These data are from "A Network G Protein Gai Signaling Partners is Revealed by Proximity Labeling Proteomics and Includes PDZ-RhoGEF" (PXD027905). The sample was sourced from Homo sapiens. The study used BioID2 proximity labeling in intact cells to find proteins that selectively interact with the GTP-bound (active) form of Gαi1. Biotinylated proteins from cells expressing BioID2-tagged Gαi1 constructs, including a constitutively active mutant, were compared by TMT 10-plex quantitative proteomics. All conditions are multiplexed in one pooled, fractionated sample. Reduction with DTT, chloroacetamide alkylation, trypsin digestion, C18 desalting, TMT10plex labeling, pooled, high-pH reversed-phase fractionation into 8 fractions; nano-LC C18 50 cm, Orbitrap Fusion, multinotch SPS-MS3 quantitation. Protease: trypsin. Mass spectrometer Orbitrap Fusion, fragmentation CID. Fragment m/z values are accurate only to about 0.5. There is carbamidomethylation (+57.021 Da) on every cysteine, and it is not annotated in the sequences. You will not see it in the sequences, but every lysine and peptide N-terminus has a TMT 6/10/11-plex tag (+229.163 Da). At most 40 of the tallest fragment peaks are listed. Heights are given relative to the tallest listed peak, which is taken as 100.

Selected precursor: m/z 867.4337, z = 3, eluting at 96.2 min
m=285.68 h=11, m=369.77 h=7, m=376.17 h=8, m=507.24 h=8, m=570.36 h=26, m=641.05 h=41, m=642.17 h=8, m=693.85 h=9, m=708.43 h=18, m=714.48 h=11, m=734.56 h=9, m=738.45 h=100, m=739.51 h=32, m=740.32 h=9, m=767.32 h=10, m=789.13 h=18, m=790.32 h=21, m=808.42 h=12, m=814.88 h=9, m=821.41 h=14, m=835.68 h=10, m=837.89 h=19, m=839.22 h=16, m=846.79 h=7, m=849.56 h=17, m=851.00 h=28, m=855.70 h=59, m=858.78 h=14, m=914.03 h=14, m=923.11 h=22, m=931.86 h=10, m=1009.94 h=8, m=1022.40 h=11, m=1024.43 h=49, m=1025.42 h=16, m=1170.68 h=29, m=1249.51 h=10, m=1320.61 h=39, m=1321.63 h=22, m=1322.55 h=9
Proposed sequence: YDEEEEPQAPQESTPAPPK 99%
Modifications: only the fixed ones; Source protein: ATP-dependent RNA helicase DDX39A (DDX39A, O00148); Protein positions: 13-31; Residues the ladder does not order: Y1-E6, P7-Q8, P10-E12, S13-T14, P15-A16
Peak identities: 285.68 = y3(2+) | 369.77 = y5(2+) | 376.17 = y1 | 570.36 = y3 | 641.05 = y10(2+) | 738.45 = y5 | 739.51 = y5 isotope | 789.13 = y13(2+) | 821.41 = y6-H2O | 837.89 = b12(2+) | 923.11 = b14-H2O(2+) | 931.86 = b14(2+) | 1024.43 = b6 | 1025.42 = b6 isotope | 1249.51 = b8 | 1320.61 = b9 | 1321.63 = b9 isotope